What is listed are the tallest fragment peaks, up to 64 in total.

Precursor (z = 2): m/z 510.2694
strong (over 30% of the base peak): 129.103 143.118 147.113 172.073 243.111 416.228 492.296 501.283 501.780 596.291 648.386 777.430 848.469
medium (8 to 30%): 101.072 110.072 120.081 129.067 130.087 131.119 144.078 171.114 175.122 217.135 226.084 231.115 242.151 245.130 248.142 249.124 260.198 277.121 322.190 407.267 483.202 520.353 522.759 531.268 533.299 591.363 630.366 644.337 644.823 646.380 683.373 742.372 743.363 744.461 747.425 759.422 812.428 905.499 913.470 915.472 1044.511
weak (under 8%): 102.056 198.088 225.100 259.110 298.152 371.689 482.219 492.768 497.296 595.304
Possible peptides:
* NGAEGVGLFR 0.99
Precursor error: +4.6 ppm
Cleavages seen: 8 of 9
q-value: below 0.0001
Annotation: y6 (648.386); y7 (777.430); internal GL-CO (143.118); y4 (492.296); y8-NH3 2+ (416.228); y8 (848.469); b2 (172.073); b3 (243.111); F immonium (120.081); y7-H2O (759.422); y5 (591.363); internal GL (171.114); y1 (175.122); b3-NH3 (226.084); y9 (905.499); y2 (322.190); internal GA-CO (101.072); a2 (144.078); internal GA (129.067); E immonium (102.056); b3-H2O (225.100)

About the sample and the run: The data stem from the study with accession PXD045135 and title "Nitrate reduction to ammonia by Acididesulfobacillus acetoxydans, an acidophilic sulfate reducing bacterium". The sample was sourced from Acididesulfobacillus acetoxydans. Experimental condition: strain: DSM 29876; material: cells; medium: anoxic basal medium with glycerol and yeast extract; time: mid-exponential phase; treatment: nitrate as electron acceptor (20 mM nitrate). Proteins were digested with trypsin. Peptides were fragmented with HCD and the spectra were recorded on Orbitrap Exploris 480.